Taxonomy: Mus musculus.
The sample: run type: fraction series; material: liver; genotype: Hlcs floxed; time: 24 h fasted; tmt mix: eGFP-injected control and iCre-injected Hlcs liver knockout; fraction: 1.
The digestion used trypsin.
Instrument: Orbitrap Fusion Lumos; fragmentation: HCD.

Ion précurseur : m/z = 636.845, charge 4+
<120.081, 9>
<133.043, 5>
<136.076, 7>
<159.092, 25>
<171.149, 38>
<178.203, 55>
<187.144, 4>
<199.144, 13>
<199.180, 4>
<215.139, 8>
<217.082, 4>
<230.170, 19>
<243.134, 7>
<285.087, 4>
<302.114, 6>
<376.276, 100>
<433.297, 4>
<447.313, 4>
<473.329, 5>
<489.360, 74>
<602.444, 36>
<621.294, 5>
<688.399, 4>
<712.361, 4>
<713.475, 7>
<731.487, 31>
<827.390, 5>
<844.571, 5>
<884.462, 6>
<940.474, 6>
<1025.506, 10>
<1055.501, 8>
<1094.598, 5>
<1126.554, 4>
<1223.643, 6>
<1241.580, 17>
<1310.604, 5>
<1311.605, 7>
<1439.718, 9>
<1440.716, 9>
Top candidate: VVWDLDRPLETDC(+57.02)TLELLK(+229.16)
ID confidence: 99%
Monoisotopic mass: 2543.3508 Da
Bonds covered: 10 of 18
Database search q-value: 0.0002
Protein match: Threonine--tRNA ligase 1, cytoplasmic (Tars1, Q9D0R2)
Residues: 124-142
Precursor neutral mass: 2543.351 Da
Order taken from the database: W3-R7, P8-L9, T11-D12, C13-T14
Annotated peaks: 133.043 imm(C(cam)) | 159.092 imm(W) | 171.149 a2 | 187.144 TL-28 internal | 199.144 b2 | 215.139 TL internal | 217.082 TD internal | 230.170 intact tag | 243.134 LE internal | 302.114 WD internal | 376.276 y1 | 489.360 y2 | 602.444 y3 | 713.475 y4-18 | 731.487 y4 | 844.571 y5 | 884.462 b7 | 1094.598 b9 | 1223.643 b10 | 1439.718 b12 | 1440.716 b12 13C